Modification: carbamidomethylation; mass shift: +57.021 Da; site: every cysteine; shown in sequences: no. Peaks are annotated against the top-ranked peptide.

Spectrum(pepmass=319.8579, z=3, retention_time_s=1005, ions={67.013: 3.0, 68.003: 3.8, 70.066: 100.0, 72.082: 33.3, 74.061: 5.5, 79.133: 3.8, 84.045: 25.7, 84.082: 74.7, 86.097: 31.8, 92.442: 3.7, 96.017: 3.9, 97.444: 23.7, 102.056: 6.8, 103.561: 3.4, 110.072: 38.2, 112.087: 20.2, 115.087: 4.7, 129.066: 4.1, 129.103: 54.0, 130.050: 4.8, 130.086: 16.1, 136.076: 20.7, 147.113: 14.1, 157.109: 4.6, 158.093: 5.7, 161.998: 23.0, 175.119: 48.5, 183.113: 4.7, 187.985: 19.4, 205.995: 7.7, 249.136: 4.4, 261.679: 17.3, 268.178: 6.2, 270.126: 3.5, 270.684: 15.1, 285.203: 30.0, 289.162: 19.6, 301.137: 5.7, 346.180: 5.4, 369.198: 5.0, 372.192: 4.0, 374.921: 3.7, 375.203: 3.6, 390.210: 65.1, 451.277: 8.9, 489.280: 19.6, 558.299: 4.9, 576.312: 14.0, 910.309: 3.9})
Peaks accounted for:
175.119  y1 +R
289.162  y2 +N
390.210  y3 +T
489.280  y4 +V
576.312  y5 +S
285.203  b2 +RK
157.109  y1-H2O
158.093  y1-NH3
558.299  y5-H2O
268.178  b2-NH3
451.277  b4-H2O
70.066  immonium P
72.082  immonium V
74.061  immonium T
84.082  immonium K-NH3
112.087  immonium R-NH3
Peptide call: RKPSVTNR (almost certain, 99%)
Formula: C39H72N16O12 | Monoisotopic mass: 956.5516 Da | Precursor error: +0.3 ppm | Intensity explained: 54% | Cleavages seen: 6 of 7 | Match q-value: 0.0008 | Taxon: Mus musculus

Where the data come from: The sample was sourced from Mus musculus. Recorded for this sample: material: whole brain lysate immunoprecipitate; treatment: anti-Gαo IP, GDP; dose: 100 µM nucleotide; extract: gel plug in-gel tryptic digest. The protein sample was treated with trypsin for digestion. Acquisition: HCD on Q Exactive Plus.